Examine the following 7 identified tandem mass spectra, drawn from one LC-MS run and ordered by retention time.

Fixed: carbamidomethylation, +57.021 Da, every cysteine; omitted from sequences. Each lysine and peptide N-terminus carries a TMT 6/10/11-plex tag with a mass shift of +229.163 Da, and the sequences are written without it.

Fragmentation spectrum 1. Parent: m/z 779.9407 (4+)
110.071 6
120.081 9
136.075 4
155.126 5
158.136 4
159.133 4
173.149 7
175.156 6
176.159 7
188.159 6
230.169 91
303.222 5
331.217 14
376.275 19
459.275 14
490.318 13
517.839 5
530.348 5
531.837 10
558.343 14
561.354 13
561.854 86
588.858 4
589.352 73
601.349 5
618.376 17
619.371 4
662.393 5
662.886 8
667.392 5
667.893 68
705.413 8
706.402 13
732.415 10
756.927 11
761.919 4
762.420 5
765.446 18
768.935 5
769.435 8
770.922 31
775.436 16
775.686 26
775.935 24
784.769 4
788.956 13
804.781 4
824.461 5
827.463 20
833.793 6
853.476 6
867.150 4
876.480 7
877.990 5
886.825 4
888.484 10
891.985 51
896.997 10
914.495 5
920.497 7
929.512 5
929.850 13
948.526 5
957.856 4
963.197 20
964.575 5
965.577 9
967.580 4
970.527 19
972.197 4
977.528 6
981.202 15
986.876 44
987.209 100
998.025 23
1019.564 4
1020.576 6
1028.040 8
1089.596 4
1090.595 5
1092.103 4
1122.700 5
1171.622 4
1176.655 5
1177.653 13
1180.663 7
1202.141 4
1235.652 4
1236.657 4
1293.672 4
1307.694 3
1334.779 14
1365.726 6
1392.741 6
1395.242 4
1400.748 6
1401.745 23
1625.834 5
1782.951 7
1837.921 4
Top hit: TQVFKDFSELEPDKFQNK
Confidence: 99%
Theoretical neutral mass: 3115.7365 Da | Cleavages seen: 17 of 17 | Source protein: Glycogen phosphorylase, liver form (Pygl, Q9ET01) | Location: 466-483 | Taxon: Mus musculus
Matched peaks: {"120.081": "imm F", "230.169": "intact tag", "303.222": "a1", "331.217": "b1", "376.275": "y1", "459.275": "b2", "490.318": "y2", "530.348": "a3", "531.837": "b5^2", "558.343": "b3", "561.854": "y5^2", "589.352": "b6^2", "601.349": "y3-NH3", "618.376": "y3", "619.371": "y6^2", "662.886": "b7^2", "667.893": "y7^2", "705.413": "b4", "706.402": "b8^2", "732.415": "y8^2", "761.919": "b9-H2O^2", "762.420": "b9-H2O^2 13C", "765.446": "y4", "770.922": "b9^2", "775.436": "prec-H2O^4", "775.686": "prec-NH3^4", "775.935": "prec-NH3^4 13C", "784.769": "b14^3", "788.956": "y9^2", "804.781": "y14^3", "827.463": "b10^2", "833.793": "b15^3", "853.476": "y10^2", "876.480": "b16^3", "886.825": "y16^3", "888.484": "y11-NH3^2", "891.985": "b11^2", "896.997": "y11^2", "914.495": "b17^3", "929.512": "y17^3", "929.850": "y17^3 13C", "970.527": "y12^2", "998.025": "b13^2", "1028.040": "y13^2", "1122.700": "y5", "1176.655": "b14^2", "1334.779": "y7", "1782.951": "b11"}

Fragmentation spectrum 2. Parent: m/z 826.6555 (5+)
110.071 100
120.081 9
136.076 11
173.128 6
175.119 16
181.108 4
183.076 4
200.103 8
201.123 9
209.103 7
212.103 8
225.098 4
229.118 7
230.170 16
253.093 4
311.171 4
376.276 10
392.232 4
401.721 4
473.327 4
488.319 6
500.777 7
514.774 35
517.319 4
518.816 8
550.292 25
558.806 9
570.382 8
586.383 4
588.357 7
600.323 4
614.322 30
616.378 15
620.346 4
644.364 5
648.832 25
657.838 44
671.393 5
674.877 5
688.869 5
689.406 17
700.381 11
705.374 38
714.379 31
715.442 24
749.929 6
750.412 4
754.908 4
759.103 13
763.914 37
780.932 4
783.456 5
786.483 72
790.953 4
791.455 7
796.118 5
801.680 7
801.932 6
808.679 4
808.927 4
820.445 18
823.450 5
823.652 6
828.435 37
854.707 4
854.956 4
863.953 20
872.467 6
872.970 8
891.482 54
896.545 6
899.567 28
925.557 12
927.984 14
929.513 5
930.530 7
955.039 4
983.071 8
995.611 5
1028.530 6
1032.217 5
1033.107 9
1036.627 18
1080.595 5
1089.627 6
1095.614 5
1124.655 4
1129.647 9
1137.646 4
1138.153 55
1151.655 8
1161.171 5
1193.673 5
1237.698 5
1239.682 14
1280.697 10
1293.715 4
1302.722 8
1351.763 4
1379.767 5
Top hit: SSLATMAHAQSLVEAQPNVDKLVEDHLAVQSLIR
Confidence: 99%
Theoretical neutral mass: 4128.2407 Da | Cleavages seen: 27 of 33 | Source protein: 2-oxoglutarate dehydrogenase complex component E1 (Ogdh, Q60597) | Location: 102-135 | Taxon: Mus musculus
Matched peaks: {"110.071": "imm H", "173.128": "internal SL-CO", "175.119": "y1", "181.108": "internal AH-CO", "200.103": "internal AQ", "201.123": "internal SL", "209.103": "internal AH", "212.103": "internal PN", "225.098": "internal DH-CO", "229.118": "internal VE", "230.170": "intact tag", "253.093": "internal DH", "311.171": "internal PNV", "488.319": "y4", "514.774": "b8^2", "517.319": "b3", "518.816": "y9^2", "550.292": "b9^2", "588.357": "b4", "614.322": "b10^2", "616.378": "y5", "648.832": "b11-H2O^2", "657.838": "b11^2", "671.393": "b5-H2O", "689.406": "b5", "705.374": "b12-H2O^2", "714.379": "b12^2", "715.442": "y6", "754.908": "b13-H2O^2", "759.103": "y18^3", "763.914": "b13^2", "783.456": "internal PNVDK", "786.483": "y7", "820.445": "b6", "828.435": "b14^2", "854.956": "b15-H2O^2", "863.953": "b15^2", "891.482": "b7", "896.545": "internal PNVDKL", "899.567": "y8", "925.557": "y14^2", "927.984": "b16^2", "983.071": "y15^2", "1036.627": "y9", "1089.627": "y17^2", "1129.647": "y18-NH3^2", "1138.153": "y18^2", "1151.655": "y10", "1193.673": "y19-NH3^2", "1237.698": "y20^2", "1280.697": "y11", "1293.715": "y21-NH3^2", "1351.763": "y22^2", "1379.767": "y12"}

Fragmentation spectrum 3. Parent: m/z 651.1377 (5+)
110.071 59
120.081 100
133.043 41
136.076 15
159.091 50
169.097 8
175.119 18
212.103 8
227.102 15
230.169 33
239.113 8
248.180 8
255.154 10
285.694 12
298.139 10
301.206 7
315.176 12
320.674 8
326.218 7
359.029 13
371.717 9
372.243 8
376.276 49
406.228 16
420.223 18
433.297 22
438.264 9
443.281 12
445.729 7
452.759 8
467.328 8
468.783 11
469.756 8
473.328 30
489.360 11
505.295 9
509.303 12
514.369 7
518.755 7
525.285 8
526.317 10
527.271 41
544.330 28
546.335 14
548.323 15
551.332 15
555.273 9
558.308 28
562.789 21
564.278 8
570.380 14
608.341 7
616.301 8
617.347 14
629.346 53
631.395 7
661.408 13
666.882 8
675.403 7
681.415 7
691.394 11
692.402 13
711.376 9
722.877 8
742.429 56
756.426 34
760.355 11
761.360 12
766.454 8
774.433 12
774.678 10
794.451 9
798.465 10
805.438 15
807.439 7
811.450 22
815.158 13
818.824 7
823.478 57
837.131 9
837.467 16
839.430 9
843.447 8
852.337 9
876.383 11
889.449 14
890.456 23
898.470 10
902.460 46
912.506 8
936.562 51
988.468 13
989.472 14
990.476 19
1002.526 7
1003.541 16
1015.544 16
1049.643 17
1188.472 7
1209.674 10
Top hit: AHAMAQVDAWQQLQTFFHNHLDGK
Confidence: 99%
Theoretical neutral mass: 3250.6500 Da | Cleavages seen: 18 of 23
Matched peaks: {"110.071": "imm H", "120.081": "imm F", "159.091": "imm W", "230.169": "intact tag", "255.154": "b3^2", "301.206": "b1", "320.674": "b4^2", "376.276": "y1", "420.223": "b6^2", "433.297": "y2", "438.264": "b2", "469.756": "b7^2", "509.303": "b3", "518.755": "b8-NH3^2", "525.285": "y7^2", "527.271": "b8^2", "548.323": "y3", "562.789": "b9^2", "661.408": "y4", "711.376": "b5", "722.877": "y10^2", "798.465": "y5", "839.430": "b6", "843.447": "y12^2", "898.470": "y13-H2O^2", "912.506": "y6"}
Likely interfering peptide: AAATFNPELITHILDGSPENTR, 4+, precursor 649.84. Ions: y1 175.119, b2 372.243, b3 443.281, b4 544.330, y5 616.301, b5 691.394, y7 760.355, b6 805.438, y9 988.468

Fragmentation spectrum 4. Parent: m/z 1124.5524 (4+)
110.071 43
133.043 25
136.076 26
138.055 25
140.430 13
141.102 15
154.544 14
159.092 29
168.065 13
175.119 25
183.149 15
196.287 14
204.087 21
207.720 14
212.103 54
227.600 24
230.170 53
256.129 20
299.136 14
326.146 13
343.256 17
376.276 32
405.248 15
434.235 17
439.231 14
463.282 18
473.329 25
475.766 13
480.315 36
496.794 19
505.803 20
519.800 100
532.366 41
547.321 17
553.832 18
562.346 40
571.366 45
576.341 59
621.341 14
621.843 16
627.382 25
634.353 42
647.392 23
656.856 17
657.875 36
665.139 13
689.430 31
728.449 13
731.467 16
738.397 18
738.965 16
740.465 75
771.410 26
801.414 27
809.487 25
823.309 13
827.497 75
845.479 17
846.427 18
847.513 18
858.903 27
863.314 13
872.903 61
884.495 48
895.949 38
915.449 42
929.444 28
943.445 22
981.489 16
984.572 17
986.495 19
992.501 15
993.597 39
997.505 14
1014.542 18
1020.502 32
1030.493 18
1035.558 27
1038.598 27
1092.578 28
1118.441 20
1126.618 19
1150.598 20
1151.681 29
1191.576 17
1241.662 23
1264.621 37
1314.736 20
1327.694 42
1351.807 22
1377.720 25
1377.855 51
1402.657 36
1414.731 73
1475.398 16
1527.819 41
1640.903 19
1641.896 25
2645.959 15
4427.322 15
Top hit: IHFISPNIYCCGAGTAADTDMTTQLISSNLELHSLTTGR
Confidence: 99%
Theoretical neutral mass: 4494.1821 Da | Cleavages seen: 20 of 38 | Source protein: Proteasome subunit beta type-7 (Psmb7, P70195) | Location: 77-115 | Taxon: Mus musculus
Matched peaks: {"110.071": "imm H", "133.043": "imm C(cam)", "136.076": "imm Y", "175.119": "y1", "230.170": "intact tag", "299.136": "internal SPN", "343.256": "b1", "405.248": "b5-H2O^2", "434.235": "y4", "439.231": "internal HSLT", "480.315": "b2", "519.800": "b7^2", "547.321": "y5", "576.341": "b8^2", "627.382": "b3", "634.353": "y6", "657.875": "b9^2", "740.465": "b4", "771.410": "y7", "809.487": "b5-H2O", "827.497": "b5", "846.427": "b12^2", "884.495": "y8", "1038.598": "b7", "1126.618": "y10", "1150.598": "y21-H2O^2", "1151.681": "b8", "1314.736": "b9", "1327.694": "y12", "1414.731": "y13", "1527.819": "y14", "1640.903": "y15", "1641.896": "y15 13C"}

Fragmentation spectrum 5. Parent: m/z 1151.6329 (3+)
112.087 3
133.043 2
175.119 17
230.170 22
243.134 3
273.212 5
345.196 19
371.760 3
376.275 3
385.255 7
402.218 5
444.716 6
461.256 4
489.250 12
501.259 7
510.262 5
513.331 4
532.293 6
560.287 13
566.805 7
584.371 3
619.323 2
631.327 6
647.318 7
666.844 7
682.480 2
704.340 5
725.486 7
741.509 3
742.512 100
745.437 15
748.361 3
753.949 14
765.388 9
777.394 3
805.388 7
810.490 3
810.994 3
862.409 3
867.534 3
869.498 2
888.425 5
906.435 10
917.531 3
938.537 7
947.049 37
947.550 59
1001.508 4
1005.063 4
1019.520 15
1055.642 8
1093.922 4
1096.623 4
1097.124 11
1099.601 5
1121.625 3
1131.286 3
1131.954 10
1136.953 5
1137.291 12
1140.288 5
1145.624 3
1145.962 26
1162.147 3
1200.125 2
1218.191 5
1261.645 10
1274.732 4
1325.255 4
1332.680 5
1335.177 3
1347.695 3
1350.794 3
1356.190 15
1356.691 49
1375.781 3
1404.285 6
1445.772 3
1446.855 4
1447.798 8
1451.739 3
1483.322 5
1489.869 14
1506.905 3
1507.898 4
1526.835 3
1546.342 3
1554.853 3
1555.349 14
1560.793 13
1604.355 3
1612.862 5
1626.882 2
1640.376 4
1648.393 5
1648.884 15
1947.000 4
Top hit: DGSASGTTLLEALDCILPPTRPTDKPLR
Confidence: 99%
Theoretical neutral mass: 3451.8750 Da | Cleavages seen: 19 of 27 | Source protein: Elongation factor 1-alpha 1 (Eef1a1, P10126) | Location: 220-247 | Taxon: Mus musculus
Matched peaks: {"112.087": "imm R-NH3", "133.043": "imm C(cam)", "175.119": "y1", "230.170": "intact tag", "243.134": "internal LE", "345.196": "b1", "371.760": "y4^2", "385.255": "y3", "402.218": "b2", "461.256": "a3", "489.250": "b3", "532.293": "a4", "560.287": "b4", "619.323": "a5", "647.318": "b5", "704.340": "b6", "725.486": "y4-NH3", "742.512": "y4", "745.437": "y11-NH3^2", "753.949": "y11^2", "777.394": "a7", "805.388": "b7", "810.490": "y12^2", "810.994": "y12^2 13C", "888.425": "b8-H2O", "906.435": "b8", "938.537": "y14-NH3^2", "947.049": "y14^2", "947.550": "y14^2 13C", "1001.508": "b9-H2O", "1019.520": "b9", "1055.642": "y7", "1096.623": "y17^2", "1145.624": "prec-H2O^3", "1145.962": "prec-NH3^3", "1261.645": "b11", "1332.680": "b12", "1356.190": "b24^2", "1445.772": "b13", "1489.869": "y11-NH3", "1506.905": "y11", "1507.898": "y11 13C", "1546.342": "y27-NH3^2", "1554.853": "y27^2", "1560.793": "b14", "1947.000": "b17"}

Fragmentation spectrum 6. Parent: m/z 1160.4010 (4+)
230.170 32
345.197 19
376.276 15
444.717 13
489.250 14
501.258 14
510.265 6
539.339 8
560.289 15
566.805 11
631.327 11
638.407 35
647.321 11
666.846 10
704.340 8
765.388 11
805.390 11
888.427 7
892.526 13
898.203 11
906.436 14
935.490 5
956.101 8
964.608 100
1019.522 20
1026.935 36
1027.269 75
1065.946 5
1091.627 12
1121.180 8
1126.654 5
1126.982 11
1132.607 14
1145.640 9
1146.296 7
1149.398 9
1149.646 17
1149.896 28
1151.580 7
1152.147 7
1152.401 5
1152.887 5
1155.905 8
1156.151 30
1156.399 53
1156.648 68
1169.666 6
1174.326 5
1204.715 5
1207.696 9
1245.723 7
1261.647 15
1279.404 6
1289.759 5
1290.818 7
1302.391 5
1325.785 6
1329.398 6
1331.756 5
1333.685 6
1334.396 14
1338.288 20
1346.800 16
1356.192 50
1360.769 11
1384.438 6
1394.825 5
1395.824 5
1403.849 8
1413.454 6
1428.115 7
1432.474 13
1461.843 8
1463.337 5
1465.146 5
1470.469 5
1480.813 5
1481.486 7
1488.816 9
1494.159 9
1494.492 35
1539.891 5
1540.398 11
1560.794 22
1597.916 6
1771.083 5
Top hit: DGSASGTTLLEALDCILPPTRPTDKPLRLPLQDVYK
Confidence: 99%
Theoretical neutral mass: 4637.5711 Da | Cleavages seen: 19 of 35 | Source protein: Elongation factor 1-alpha 1 (Eef1a1, P10126) | Location: 220-255 | Taxon: Mus musculus
Matched peaks: {"230.170": "intact tag", "345.197": "b1", "376.276": "y1", "489.250": "b3", "539.339": "y2", "560.289": "b4", "638.407": "y3", "647.321": "b5", "704.340": "b6", "805.390": "b7", "888.427": "b8-H2O", "898.203": "y19^3", "906.436": "b8", "956.101": "y12-NH3^2", "964.608": "y12^2", "1019.522": "b9", "1026.935": "y22^3", "1027.269": "y22^3 13C", "1091.627": "y7", "1121.180": "y15^2", "1126.654": "y25^3", "1126.982": "y25^3 13C", "1132.607": "b10", "1155.905": "prec-H2O^4", "1156.151": "prec-NH3^4", "1156.399": "prec-NH3^4 13C", "1156.648": "prec-NH3^4 13C2", "1169.666": "y26^3", "1204.715": "y8", "1261.647": "b11", "1289.759": "y18-NH3^2", "1334.396": "b33^3", "1338.288": "y19-NH3^2", "1346.800": "y19^2", "1356.192": "b24^2", "1394.825": "y20-NH3^2", "1539.891": "y22^2", "1540.398": "y22^2 13C", "1560.794": "b14"}

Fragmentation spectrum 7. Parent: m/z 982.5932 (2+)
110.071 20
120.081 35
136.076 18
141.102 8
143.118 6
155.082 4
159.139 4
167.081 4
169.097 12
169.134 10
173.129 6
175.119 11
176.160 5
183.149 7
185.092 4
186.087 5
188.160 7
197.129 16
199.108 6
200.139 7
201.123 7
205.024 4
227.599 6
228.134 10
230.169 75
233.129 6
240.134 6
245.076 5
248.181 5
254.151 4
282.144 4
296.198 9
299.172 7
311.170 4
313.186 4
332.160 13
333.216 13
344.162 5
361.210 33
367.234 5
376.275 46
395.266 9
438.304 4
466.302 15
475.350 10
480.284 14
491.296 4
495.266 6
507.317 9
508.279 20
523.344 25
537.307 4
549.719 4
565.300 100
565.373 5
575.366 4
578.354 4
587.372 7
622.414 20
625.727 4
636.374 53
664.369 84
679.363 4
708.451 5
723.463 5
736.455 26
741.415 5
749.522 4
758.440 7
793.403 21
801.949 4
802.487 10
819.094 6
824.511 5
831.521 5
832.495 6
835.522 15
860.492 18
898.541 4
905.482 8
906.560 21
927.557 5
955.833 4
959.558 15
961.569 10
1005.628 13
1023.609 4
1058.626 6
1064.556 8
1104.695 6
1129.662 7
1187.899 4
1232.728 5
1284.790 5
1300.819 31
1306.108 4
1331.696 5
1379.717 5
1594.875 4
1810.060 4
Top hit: MFGVPVVVAVNVFK
Confidence: 99%
Theoretical neutral mass: 1963.1735 Da | Cleavages seen: 12 of 13 | Source protein: C-1-tetrahydrofolate synthase, cytoplasmic (Mthfd1, Q922D8) | Location: 747-760 | Taxon: Mus musculus
Matched peaks: {"120.081": "imm F", "169.134": "internal VP-CO", "197.129": "internal VP", "230.169": "intact tag", "254.151": "internal GVP", "296.198": "internal VPV", "313.186": "internal VNV", "333.216": "a1", "361.210": "b1", "376.275": "y1", "395.266": "internal VPVV", "466.302": "internal PVVVA", "480.284": "a2", "508.279": "b2", "523.344": "y2", "537.307": "a3", "565.300": "b3", "565.373": "internal PVVVAV", "622.414": "y3", "636.374": "a4", "664.369": "b4", "736.455": "y4", "802.487": "y13^2", "832.495": "a6", "835.522": "y5", "860.492": "b6", "906.560": "y6", "959.558": "b7", "1005.628": "y7", "1058.626": "b8", "1104.695": "y8", "1129.662": "b9", "1300.819": "y10"}

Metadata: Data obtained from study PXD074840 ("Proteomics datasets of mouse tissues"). The sample material stems from Mus musculus. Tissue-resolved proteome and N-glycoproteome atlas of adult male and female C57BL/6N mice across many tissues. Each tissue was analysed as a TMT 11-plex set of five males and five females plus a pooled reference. Sample conditions: strain: C57BL/6N; sex: male and female mixed in TMT set. The proteins were cleaved with trypsin. Instrument used: Orbitrap Exploris 240. Fragmentation used: HCD.